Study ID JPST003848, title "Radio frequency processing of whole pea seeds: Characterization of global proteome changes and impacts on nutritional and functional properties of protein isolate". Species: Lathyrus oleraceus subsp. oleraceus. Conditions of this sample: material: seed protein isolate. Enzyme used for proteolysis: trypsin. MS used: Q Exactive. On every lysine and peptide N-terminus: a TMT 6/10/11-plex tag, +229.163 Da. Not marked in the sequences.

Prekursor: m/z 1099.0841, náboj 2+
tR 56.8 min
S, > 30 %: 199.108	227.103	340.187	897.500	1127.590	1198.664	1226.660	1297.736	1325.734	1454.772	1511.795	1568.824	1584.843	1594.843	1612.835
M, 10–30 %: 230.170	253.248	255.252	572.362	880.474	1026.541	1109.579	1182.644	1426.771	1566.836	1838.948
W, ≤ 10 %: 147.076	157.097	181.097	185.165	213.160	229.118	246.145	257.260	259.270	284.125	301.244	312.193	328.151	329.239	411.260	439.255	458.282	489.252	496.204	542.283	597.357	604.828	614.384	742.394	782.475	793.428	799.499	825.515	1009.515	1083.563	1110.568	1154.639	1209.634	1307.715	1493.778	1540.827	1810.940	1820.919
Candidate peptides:
1) VERPADETVVEGTPEIVGA, confident, 99%
Modified residues: only the fixed ones; Formula: C92[13C]4H158N23[15N]O34; Calculated mass: 2196.1477 Da; Error: +2.7 ppm; Matched intensity: 85%; Bonds covered: 15 of 18; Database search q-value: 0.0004; Taxon: Pisum sativum; Neutral mass: 2196.154 Da; Order taken from the database: P4-A5, P14-E15, G18-A19
Peak labels: y_2 147.08, int VG 157.10, int TP-H2O 181.10, int IV-CO 185.17, int TP 199.11, int IV 213.16, int PE 227.10, int VE 229.12, tag ion 230.17, y_3 246.15, int PAD 284.13, a_1 301.24, int TPE 328.15, b_1 329.24, int PEI 340.19, int PEIV 439.26, b_2 458.28, b_3-NH3 597.36, b_9-H2O^2 604.83, b_3 614.38, b_5 782.48, b_6-NH3 880.47, b_6 897.50, b_7-NH3 1009.52, b_7 1026.54, b_8-H2O 1109.58, b_8-NH3 1110.57, b_8 1127.59, a_9 1198.66, b_9-NH3 1209.63, b_9 1226.66, a_10 1297.74, b_10-H2O 1307.72, b_10 1325.73, a_11 1426.77, b_11 1454.77, b_12-H2O 1493.78, b_12 1511.80, a_13 1584.84, b_13-H2O 1594.84, b_13 1612.84, a_15 1810.94, b_15-H2O 1820.92, b_15 1838.95